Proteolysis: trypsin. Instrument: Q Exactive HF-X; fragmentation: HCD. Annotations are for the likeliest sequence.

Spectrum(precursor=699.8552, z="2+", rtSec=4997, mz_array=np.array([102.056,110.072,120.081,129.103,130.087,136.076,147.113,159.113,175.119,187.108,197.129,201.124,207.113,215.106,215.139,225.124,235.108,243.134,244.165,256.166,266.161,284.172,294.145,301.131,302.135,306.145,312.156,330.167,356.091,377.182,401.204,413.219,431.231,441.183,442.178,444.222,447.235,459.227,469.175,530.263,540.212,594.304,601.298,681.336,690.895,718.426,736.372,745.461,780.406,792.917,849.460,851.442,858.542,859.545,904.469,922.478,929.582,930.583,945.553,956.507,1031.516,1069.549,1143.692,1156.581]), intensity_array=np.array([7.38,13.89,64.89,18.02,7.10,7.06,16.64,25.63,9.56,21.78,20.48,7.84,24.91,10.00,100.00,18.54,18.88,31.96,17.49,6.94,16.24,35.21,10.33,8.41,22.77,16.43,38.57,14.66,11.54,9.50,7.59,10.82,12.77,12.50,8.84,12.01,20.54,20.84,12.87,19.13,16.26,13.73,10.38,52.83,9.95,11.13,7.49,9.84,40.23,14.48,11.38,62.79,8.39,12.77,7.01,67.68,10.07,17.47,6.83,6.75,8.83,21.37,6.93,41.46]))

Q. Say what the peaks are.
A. a2 = 215.139, y8 = 922.478, imm F = 120.081, y7 = 851.442, y5 = 681.336, y10 = 1156.581, y6 = 780.406, b3-18 = 312.156, y2 = 284.172, b2 = 243.134, int VS-28 = 159.113, int SF-28 = 207.113, int VS = 187.108, y9 = 1069.549, b4-18 = 459.227, y3 = 447.235, b5-18 = 530.263, int SF = 235.108, b2-18 = 225.124, y1-18 = 129.103, y1 = 147.113, int SFA = 306.145, y2-18 = 266.161, b3 = 330.167, imm H = 110.072, y4 = 594.304, b6-18 = 601.298, int SFAA = 377.182, int YH = 301.131, int LS = 201.124, a1 = 102.056, y1-17 = 130.087, imm Y = 136.076, y8-18 = 904.469

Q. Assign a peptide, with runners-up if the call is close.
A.
#1 ELSFAAVSFYHK - 99%

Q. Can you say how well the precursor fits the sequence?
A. The error is -1.5 ppm, given a calculated m/z of 699.8563.